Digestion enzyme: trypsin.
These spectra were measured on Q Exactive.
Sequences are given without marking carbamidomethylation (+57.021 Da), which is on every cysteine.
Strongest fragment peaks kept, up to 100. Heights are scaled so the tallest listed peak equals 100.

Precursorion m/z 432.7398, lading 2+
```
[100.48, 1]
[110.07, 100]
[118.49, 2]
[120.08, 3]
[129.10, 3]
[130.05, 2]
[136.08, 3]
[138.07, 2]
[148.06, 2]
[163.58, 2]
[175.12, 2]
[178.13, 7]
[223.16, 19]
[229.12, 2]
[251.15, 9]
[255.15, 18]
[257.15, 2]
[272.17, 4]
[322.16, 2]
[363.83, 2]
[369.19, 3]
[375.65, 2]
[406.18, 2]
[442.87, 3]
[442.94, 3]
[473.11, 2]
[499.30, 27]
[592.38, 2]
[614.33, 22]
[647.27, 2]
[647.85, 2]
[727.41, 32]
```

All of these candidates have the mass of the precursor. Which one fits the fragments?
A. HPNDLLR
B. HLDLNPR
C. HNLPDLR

B

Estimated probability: 99%
Ion assignments:
* 110.07 = imm H
* 175.12 = y1
* 223.16 = a2
* 229.12 = internal-LD
* 251.15 = b2
* 255.15 = y2-NH3
* 272.17 = y2
* 369.19 = y3-NH3
* 499.30 = y4
* 614.33 = y5
* 727.41 = y6